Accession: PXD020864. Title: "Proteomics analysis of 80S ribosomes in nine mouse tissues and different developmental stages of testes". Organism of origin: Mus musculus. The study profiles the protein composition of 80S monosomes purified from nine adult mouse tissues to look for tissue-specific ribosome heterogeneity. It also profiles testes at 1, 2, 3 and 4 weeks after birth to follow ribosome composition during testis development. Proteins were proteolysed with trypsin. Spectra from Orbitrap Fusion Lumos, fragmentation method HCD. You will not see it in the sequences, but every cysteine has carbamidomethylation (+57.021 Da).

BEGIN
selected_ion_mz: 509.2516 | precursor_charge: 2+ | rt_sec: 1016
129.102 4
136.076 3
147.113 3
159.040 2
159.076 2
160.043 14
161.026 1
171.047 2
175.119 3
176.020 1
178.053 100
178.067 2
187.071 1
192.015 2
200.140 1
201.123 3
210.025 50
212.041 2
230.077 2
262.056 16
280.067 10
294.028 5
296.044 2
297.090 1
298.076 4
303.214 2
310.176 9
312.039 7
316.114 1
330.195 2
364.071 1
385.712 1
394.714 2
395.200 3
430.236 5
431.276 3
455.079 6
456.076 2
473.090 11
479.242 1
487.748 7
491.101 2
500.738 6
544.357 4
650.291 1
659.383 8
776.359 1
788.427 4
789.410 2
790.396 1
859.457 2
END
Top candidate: (+43.01)-DAEDLQKR (40%); another sequence or form (60%)
Observed mass: 1016.489 Da
Fragment annotation:
m/z 159.040: b1+
m/z 175.119: y1+
m/z 230.077: b2+
m/z 303.214: y2+
m/z 330.195: y5++
m/z 385.712: y6-H2O++
m/z 394.714: y6++
m/z 430.236: y7++
m/z 431.276: y3+
m/z 500.738: precursor-NH3++
m/z 544.357: y4+
m/z 659.383: y5+
m/z 788.427: y6+
m/z 859.457: y7+